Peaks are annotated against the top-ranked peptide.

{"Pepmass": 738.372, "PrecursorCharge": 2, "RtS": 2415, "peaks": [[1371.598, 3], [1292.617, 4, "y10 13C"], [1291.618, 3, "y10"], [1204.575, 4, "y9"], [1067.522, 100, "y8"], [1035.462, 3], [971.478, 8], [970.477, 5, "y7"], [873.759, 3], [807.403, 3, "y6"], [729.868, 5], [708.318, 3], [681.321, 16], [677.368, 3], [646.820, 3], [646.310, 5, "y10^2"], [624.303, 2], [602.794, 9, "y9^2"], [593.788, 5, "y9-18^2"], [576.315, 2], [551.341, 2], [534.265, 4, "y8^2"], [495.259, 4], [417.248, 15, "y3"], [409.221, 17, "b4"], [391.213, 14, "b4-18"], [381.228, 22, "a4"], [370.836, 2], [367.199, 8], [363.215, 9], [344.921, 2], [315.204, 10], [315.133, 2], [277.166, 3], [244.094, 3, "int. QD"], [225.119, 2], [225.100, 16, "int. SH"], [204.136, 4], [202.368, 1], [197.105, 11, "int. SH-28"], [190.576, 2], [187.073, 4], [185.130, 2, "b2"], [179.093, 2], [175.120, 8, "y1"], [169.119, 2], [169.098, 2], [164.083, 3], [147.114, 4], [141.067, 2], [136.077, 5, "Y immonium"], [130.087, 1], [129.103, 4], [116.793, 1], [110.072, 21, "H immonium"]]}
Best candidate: ALSHPYFQDLER (0.99)
PTMs: none
Monoisotopic mass: 1474.7205 Da
Protein match: Cyclin-dependent kinase 6 (CDK6, Q00534)
Residues: 294-305
Protein's organism: Homo sapiens

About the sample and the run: The biological source of the sample is Homo sapiens. Fragment ions were generated by HCD.